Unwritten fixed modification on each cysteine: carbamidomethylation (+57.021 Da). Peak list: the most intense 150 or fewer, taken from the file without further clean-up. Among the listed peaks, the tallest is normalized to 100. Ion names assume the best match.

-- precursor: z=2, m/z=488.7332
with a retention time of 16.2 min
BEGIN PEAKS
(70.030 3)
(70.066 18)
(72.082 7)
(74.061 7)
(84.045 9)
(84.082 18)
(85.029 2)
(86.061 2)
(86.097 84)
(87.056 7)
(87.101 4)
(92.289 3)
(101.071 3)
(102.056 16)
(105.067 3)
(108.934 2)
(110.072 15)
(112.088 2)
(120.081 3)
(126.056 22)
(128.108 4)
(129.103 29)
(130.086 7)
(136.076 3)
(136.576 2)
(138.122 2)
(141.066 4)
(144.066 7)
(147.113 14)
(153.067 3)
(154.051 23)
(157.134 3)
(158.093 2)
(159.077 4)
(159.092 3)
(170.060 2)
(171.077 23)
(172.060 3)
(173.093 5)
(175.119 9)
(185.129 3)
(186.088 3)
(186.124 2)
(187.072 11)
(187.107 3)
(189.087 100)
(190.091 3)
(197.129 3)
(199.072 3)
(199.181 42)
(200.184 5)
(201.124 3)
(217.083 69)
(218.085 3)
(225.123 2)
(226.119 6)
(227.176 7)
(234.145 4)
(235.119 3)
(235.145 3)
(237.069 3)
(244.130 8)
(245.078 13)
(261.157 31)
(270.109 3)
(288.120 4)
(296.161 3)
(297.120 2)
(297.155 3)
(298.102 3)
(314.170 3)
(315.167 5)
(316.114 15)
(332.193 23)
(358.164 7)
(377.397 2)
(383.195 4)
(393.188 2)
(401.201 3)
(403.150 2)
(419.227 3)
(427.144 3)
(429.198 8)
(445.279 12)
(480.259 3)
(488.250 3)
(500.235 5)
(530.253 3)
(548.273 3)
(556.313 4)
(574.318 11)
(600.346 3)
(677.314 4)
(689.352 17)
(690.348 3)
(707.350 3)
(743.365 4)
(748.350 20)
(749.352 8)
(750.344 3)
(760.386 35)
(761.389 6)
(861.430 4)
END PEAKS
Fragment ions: 147.11 [y1]; 261.16 [y2]; 332.19 [y3]; 445.28 [y4]; 574.32 [y5]; 689.35 [y6]; 760.39 [y7]; 217.08 [b2]; 288.12 [b3]; 403.15 [b4]; 129.10 [y1-H2O]; 130.09 [y1-NH3]; 244.13 [y2-NH3]; 315.17 [y3-NH3]; 556.31 [y5-H2O]; 743.37 [y7-NH3]; 199.07 [b2-H2O]; 270.11 [b3-H2O]; 189.09 [a2]; 157.13 [internal LA-CO]; 158.09 [internal AN-CO]; 159.08 [internal AD-CO]; 185.13 [internal LA]; 186.09 [internal AN]; 187.07 [internal AD]; 245.08 [internal DE]; 296.16 [internal ELA-H2O]; 298.10 [internal EAD-H2O]; 314.17 [internal ELA]; 316.11 [internal EAD]; 358.16 [internal DEL]; 429.20 [internal ADEL]; 84.05 [E-H2O immonium]; 84.08 [K-NH3 immonium]; 86.10 [L/I immonium]; 87.06 [N immonium]; 102.06 [E immonium]; 87.10 [L/I immonium M+1]; 190.09 [a2 M+1]; 218.09 [b2 M+1]; 761.39 [y7 M+1]
Peptide matches:
#1 SEADELANK (99%)
Formula: C39H65N11O18
Theoretical neutral mass: 975.4509 Da
Precursor mass error: +1.0 ppm
Explained intensity: 63%
Cleavages seen: 7 of 8
Source protein: phosphoacetylglucosamine mutase (FUG_LOCUS257744, A0A4E9DW94)
Neutral mass: 975.452 Da
Order not fixed by the main ion series: S1-E2

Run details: The sample was prepared from Fusarium graminearum. Sample details: extract: stress granule-enriched fraction. Digestion was done with trypsin. The instrument in this experiment was Q Exactive.